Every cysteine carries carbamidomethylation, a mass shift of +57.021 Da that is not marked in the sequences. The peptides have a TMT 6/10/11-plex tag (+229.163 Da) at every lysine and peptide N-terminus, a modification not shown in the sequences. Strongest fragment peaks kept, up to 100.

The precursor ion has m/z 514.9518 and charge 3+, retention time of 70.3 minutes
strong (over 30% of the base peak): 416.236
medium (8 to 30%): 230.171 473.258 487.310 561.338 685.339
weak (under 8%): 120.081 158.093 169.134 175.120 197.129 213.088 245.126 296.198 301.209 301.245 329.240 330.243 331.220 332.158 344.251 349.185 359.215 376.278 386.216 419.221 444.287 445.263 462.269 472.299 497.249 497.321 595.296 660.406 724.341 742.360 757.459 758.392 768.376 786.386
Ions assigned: y1 +R (175.120) | y3 +SS (349.185) | y4 +L (462.269) | y5 +V (561.338) | y6 +V (660.406) | y7 +P (757.459) | b1 +E (359.215) | b2 +N (473.258) | b4 +PD (685.339) | b5 +T (786.386) | y1-17 (158.093) | y2-17 (245.126) | y3-17 (332.158) | b5-18 (768.376) | a1 (331.220) | a2 (445.263) | a5 (758.392) | internal-PVV (296.198) | intact tag (230.171)
Candidates:
  ENPDTPVVLSSR	0.99
PTMs: only the fixed ones | Formula: C63[13C]4H112N17[15N]O23 | Precursor error: +5.4 ppm | Intensity explained: 35% | From protein: Protein-arginine kinase (mcsB, B8G1T2) | Position in protein: 16-27 | Species: Desulfitobacterium hafniense | Order not fixed by the main ion series: P3-D4

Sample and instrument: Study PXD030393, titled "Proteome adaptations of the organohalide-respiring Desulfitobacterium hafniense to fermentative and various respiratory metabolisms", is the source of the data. Species sampled: Desulfitobacterium hafniense DCB-2. The sample: strain: DCB-2; material: cells; extract: OFF-Gel peptide fraction; fraction: 01. Cleaved with trypsin. Instrument used: Orbitrap Fusion Lumos. Fragmentation used: HCD.